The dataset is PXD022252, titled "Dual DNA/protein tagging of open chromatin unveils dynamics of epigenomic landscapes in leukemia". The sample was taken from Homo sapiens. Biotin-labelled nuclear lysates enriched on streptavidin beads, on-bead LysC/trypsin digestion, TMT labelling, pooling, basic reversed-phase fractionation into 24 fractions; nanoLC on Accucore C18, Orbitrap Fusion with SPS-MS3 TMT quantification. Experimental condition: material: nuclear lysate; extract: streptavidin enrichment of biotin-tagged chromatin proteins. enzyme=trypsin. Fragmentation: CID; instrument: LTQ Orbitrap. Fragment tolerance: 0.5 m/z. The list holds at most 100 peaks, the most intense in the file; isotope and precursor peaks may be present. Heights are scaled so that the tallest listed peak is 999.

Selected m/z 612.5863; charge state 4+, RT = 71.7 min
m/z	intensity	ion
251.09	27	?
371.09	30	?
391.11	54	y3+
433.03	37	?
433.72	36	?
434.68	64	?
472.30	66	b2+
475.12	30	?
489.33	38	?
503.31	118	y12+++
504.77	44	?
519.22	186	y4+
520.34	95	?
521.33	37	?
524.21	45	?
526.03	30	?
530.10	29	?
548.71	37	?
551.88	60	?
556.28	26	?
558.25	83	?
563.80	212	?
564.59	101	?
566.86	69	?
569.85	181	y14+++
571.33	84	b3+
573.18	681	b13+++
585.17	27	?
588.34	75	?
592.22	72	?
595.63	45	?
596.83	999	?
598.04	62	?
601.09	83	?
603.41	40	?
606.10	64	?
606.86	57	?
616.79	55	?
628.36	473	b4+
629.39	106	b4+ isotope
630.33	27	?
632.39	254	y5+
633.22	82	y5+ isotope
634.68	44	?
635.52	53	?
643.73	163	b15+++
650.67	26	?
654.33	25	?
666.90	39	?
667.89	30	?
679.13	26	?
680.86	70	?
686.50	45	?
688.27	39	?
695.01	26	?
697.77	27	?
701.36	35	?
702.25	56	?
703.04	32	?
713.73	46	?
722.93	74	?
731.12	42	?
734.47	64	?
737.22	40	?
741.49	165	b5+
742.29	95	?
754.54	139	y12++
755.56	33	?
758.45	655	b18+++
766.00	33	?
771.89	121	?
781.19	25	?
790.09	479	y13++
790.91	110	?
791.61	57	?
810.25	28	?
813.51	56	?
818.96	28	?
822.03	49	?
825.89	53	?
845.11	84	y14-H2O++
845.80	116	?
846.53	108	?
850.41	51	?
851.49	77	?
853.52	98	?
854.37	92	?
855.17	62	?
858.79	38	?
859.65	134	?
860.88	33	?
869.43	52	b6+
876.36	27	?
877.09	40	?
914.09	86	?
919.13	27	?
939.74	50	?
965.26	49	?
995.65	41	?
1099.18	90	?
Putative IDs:
- [+229.1629]-LEVGIQAM[+15.9949]EHLIHVLQTDR (0.99)
PTMs: a TMT 6/10/11-plex tag on the N-terminus and oxidation on M8; Calculated mass: 2446.3205 Da; Precursor error: -1.8 ppm; Intensity explained: 42%; Source protein: General vesicular transport factor p115 (USO1, O60763); Location: 55-73; Organism: Homo sapiens